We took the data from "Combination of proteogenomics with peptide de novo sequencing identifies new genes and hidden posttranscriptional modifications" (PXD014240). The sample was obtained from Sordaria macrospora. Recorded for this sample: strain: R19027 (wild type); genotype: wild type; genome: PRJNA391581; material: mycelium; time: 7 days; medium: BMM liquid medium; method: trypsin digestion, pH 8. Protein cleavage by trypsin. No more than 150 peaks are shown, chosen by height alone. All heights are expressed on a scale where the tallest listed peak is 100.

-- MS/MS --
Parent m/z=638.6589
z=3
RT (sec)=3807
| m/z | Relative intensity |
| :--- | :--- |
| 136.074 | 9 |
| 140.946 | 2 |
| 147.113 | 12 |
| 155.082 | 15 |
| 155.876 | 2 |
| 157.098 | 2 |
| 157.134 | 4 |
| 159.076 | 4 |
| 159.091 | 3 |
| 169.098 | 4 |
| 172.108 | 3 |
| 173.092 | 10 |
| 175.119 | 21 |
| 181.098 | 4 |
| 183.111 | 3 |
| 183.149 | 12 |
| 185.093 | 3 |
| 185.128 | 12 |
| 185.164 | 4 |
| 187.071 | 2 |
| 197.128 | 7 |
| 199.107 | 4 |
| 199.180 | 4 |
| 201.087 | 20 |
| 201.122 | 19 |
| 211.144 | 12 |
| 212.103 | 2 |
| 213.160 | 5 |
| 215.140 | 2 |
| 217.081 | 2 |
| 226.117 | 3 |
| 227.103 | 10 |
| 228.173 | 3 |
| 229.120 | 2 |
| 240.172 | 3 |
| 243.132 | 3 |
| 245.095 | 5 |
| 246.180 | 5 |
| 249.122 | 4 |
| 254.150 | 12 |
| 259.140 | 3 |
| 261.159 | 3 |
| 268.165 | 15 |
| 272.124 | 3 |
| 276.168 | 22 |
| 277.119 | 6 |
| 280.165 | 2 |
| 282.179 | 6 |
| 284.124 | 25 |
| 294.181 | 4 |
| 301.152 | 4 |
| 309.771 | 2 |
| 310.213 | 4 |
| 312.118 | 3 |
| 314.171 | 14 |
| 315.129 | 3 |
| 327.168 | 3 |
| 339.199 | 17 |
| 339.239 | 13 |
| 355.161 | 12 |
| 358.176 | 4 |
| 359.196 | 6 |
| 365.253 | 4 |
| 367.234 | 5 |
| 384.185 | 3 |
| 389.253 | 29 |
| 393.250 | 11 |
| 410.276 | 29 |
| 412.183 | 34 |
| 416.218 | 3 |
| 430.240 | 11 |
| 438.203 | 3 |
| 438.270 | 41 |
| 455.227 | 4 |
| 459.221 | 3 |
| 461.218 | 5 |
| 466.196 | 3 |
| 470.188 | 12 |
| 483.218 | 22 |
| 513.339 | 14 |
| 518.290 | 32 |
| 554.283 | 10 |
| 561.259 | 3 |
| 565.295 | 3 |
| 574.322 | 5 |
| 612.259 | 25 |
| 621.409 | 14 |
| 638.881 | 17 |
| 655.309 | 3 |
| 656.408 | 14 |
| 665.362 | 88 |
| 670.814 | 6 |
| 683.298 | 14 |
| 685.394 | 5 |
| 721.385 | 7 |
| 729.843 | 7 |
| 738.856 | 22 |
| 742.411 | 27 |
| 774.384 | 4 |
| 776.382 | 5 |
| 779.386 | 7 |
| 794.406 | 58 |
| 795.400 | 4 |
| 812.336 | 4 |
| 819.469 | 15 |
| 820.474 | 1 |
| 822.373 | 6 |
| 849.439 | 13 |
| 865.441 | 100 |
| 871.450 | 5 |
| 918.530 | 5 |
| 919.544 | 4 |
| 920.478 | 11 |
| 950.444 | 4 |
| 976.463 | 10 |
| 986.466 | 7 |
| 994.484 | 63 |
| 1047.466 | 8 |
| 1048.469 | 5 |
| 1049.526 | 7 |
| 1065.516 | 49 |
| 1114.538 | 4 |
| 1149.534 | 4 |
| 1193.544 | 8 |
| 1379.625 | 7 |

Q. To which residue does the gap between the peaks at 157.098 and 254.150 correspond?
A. Here the gap is 97.052, a match for proline (P) with its residue mass of 97.053.

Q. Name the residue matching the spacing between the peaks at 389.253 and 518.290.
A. Here the gap is 129.037, a match for glutamate (E) with its residue mass of 129.043.

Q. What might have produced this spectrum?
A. VGPLAPGEQAEAEFELTR
Certainty: 0.99
Alternatives: none close

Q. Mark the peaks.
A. 155.08 (int GP); 157.10 (b2+); 157.13 (int LA-CO); 159.08 (int GE-CO); 169.10 (int AP); 173.09 (int AE-CO); 175.12 (y1+); 183.15 (int PL-CO); 185.13 (int LA); 187.07 (int GE); 197.13 (int LT-H2O); 201.09 (int AE); 211.14 (int PL); 215.14 (int LT); 226.12 (int APG); 243.13 (int EL); 249.12 (int EF-CO); 254.15 (b3+); 259.14 (y2-NH3+); 268.17 (int GPL); 272.12 (int AEA); 276.17 (y2+); 277.12 (int EF); 282.18 (int PLA); 284.12 (int PGE); 315.13 (int GEQ); 339.24 (a4+); 355.16 (int APGE); 367.23 (b4+); 389.25 (y3+); 410.28 (a5+); 412.18 (int PGEQ); 438.27 (b5+); 483.22 (int PGEQA); 518.29 (y4+); 565.30 (int PLAPGE); 612.26 (int PGEQAE); 665.36 (y5+); 721.39 (b8+); 729.84 (y13-H2O++); 738.86 (y13++); 774.38 (y14++); 776.38 (y6-H2O+); 794.41 (y6+); 849.44 (b9+); 865.44 (y7+); 920.48 (b10+); 976.46 (y8-H2O+); 994.48 (y8+); 1049.53 (b11+); 1065.52 (y9+); 1379.63 (y12+)

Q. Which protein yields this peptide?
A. beta-glucosidase (SMACR_03290, A0A8S9A298), residues 800 to 817.

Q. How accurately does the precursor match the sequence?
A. m/z calculated: 638.6583. Resulting error: +0.9 ppm.